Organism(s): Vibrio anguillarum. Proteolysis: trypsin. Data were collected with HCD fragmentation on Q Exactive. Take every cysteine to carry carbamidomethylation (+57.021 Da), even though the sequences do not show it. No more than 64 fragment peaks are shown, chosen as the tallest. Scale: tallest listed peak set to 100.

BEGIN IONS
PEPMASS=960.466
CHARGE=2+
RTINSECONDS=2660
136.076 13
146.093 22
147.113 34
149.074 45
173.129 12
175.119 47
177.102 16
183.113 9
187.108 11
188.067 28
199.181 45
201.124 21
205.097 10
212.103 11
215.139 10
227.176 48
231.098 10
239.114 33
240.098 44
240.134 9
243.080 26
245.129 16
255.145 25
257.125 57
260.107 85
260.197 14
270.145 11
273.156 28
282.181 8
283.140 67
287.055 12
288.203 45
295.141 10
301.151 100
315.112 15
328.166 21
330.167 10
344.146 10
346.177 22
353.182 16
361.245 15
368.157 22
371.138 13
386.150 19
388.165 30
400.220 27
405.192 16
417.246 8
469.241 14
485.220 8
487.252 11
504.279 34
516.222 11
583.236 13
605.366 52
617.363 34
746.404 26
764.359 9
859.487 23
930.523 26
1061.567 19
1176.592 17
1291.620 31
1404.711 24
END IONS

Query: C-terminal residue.
The residue is arginine (R).

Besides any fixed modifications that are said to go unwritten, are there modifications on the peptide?
Modifications to report: none.

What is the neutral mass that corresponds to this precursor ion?
(m/z − 1.00728) × 2 = 1918.917 Da.

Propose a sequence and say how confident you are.
MQQQLDDMALEISELR [almost certain, 99%]

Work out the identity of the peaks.
* 175.119 = y1
* 288.203 = y2
* 417.246 = y3
* 504.279 = y4
* 617.363 = y5
* 746.404 = y6
* 859.487 = y7
* 930.523 = y8
* 1061.567 = y9
* 1176.592 = y10
* 1291.620 = y11
* 1404.711 = y12
* 260.107 = b2
* 388.165 = b3
* 516.222 = b4
* 400.220 = y3-17
* 487.252 = y4-17
* 243.080 = b2-17
* 371.138 = b3-17
* 330.167 = internal EIS
* 344.146 = internal LDD

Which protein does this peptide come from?
Cell division coordinator CpoB (ybgF, A0AAW4AE37), residues 68 to 83.